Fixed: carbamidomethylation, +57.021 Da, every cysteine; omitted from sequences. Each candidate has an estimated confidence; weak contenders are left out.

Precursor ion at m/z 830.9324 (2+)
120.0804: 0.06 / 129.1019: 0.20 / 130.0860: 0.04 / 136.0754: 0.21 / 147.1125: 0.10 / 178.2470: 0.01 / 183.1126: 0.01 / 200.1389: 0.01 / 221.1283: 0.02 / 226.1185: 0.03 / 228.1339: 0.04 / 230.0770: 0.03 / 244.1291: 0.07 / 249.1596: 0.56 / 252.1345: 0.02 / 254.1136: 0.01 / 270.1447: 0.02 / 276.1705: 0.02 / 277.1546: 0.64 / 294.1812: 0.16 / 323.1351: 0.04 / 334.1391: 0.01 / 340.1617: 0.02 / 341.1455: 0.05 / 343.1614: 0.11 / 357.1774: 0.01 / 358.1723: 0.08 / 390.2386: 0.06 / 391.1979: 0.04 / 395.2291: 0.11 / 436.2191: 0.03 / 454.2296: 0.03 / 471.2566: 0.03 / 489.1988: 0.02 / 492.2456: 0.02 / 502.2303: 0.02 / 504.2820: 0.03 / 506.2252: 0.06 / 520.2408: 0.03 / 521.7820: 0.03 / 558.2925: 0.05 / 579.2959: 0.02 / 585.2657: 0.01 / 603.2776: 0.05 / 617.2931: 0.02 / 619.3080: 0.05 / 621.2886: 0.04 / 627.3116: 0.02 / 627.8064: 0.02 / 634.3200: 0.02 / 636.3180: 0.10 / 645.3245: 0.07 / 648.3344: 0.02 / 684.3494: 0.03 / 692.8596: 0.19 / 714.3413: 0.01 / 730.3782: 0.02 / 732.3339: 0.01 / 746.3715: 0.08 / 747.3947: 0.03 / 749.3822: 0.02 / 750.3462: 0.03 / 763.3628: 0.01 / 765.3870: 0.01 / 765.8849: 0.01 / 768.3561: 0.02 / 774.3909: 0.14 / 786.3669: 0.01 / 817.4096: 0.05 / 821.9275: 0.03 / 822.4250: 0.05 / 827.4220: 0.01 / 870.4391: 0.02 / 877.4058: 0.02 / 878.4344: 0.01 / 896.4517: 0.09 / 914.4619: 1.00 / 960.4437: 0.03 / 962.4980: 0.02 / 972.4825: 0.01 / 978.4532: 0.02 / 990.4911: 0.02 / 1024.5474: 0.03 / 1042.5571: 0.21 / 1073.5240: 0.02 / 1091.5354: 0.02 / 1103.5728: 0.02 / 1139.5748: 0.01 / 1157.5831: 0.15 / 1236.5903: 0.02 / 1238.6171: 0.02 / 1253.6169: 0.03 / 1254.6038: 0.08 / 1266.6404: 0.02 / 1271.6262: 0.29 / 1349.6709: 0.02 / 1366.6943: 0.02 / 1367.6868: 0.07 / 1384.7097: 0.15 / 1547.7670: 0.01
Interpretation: IYINDKPATSYTFK
How sure: 99%
Chemical formula: C78H117N17O23 | Explained intensity: 88% | Backbone bonds with an ion: 13 of 13 | Precursor neutral mass: 1659.850 Da | Order taken from the database: none
Interpreted peaks: 120.0804 imm(F) | 129.1019 y1-H2O | 130.0860 y1-NH3 | 136.0754 imm(Y) | 147.1125 y1 | 200.1389 internal IN-CO | 228.1339 internal IN | 230.0770 internal ND | 244.1291 internal DK | 249.1596 a2 | 252.1345 internal PAT-H2O | 270.1447 internal PAT | 276.1705 y2-H2O | 277.1546 b2 | 294.1812 y2 | 343.1614 internal IND | 357.1774 internal PATS | 358.1723 internal NDK | 390.2386 b3 | 391.1979 internal YIN | 395.2291 y3 | 471.2566 internal INDK | 504.2820 b4 | 506.2252 internal YIND | 520.2408 internal PATSY | 521.7820 y9²⁺ | 558.2925 y4 | 579.2959 y10²⁺ | 619.3080 b5 | 621.2886 internal PATSYT | 627.3116 y5-H2O | 627.8064 y11-NH3²⁺ | 636.3180 y11²⁺ | 645.3245 y5 | 684.3494 b12²⁺ | 692.8596 y12²⁺ | 730.3782 b6-NH3 | 746.3715 y6 | 765.3870 y13-H2O²⁺ | 765.8849 y13-NH3²⁺ | 774.3909 y13²⁺ | 817.4096 y7 | 821.9275 precursor-H2O²⁺ | 822.4250 precursor-NH3²⁺ | 827.4220 b7-NH3 | 896.4517 y8-H2O | 914.4619 y8 | 1024.5474 y9-H2O | 1042.5571 y9 | 1103.5728 b10 | 1139.5748 y10-H2O | 1157.5831 y10 | 1253.6169 y11-H2O | 1254.6038 y11-NH3 | 1266.6404 b11 | 1271.6262 y11 | 1349.6709 b12-H2O | 1366.6943 y12-H2O | 1367.6868 b12 | 1384.7097 y12 | 1547.7670 y13

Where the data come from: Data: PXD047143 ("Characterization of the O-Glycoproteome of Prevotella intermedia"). The sample was taken from Prevotella intermedia ATCC 25611 = DSM 20706. The sample: strain: ATCC 25611. The protein sample was treated with trypsin for digestion. Data were collected on Orbitrap Fusion Lumos.